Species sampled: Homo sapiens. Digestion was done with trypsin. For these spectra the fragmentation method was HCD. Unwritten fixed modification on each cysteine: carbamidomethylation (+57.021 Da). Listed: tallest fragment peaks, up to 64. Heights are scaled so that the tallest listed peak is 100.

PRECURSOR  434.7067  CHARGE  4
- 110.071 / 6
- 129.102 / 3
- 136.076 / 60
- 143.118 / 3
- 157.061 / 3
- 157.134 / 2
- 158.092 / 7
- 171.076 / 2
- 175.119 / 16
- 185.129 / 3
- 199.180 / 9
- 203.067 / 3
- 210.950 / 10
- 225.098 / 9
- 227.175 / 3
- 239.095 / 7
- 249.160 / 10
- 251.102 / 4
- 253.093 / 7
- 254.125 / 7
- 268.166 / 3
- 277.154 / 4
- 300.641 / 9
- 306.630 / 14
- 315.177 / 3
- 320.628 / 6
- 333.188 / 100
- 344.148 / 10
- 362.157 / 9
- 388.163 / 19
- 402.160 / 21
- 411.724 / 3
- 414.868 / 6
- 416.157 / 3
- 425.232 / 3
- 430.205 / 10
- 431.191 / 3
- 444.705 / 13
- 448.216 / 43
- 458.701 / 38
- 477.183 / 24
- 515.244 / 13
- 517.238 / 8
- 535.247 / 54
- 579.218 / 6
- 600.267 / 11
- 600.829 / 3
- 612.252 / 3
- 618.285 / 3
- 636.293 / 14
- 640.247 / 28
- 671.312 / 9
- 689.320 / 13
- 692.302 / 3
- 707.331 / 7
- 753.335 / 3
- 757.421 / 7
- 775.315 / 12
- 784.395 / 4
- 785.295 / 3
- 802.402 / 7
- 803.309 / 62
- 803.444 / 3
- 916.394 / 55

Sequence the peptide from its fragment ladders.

The precursor is at m/z 434.7067, its charge is 4+, and its neutral mass is 1734.798 Da.

The y-ion series, read from the C-terminus, with a start of 19.018 (water plus a proton):
y1 175.119: +156.101 = R
y3 333.188: +158.069 = a gap that could be A + S, or G + T
y4 448.216: +115.028 = D
y5 535.247: +87.031 = S
y6 636.293: +101.046 = T
y7 707.331: +71.038 = A
From the end of the y ladder to the whole peptide (MH+): 1028.47 = a stretch that the mass alone does not identify

b ladder as read from the N-terminus, with a proton (1.007) as the base:
b2 225.098: +224.091 = a gap that could be H + S
b3 362.157: +137.059 = H
b4 477.183: +115.026 = D
b5 640.247: +163.064 = Y
b6 803.309: +163.062 = Y
b7 916.394: +113.085 = L/I

Between the cleavages of b 916.394 and y 707.331, by the precursor mass: 113.09 = L/I

Combined: <gap 224.091>HDYYLLATSD<gap 158.069>R. These steps give only the mass of each gap. L stands for leucine or isoleucine, which have the same mass.

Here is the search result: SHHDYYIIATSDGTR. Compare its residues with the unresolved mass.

- SH: calculated 224.091, observed 224.091
- GT: calculated 158.069, observed 158.069
Whole peptide: calculated 1734.796 Da, measured 1734.798.

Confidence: 99%
Interpreted peaks: immonium H = 110.071, immonium Y = 136.076, IA-CO internal = 157.134, y1-NH3 = 158.092, y1 = 175.119, IA internal = 185.129, II-CO internal = 199.180, SD internal = 203.067, b2 = 225.098, II internal = 227.175, b4++ = 239.095, YI-CO internal = 249.160, HD internal = 253.093, YI internal = 277.154, y3-H2O = 315.177, b5++ = 320.628, y3 = 333.188, b3-H2O = 344.148, b3 = 362.157, b6++ = 402.160, HDY internal = 416.157, b11+++ = 430.205, y4-NH3 = 431.191, y4 = 448.216, b7++ = 458.701, b4 = 477.183, b8++ = 515.244, y5-H2O = 517.238, y5 = 535.247, HDYY internal = 579.218, a5 = 612.252, y6-H2O = 618.285, y6 = 636.293, b5 = 640.247, y7-H2O = 689.320, y7 = 707.331, a6 = 775.315, b6-H2O = 785.295, y8-H2O = 802.402, b6 = 803.309, b7 = 916.394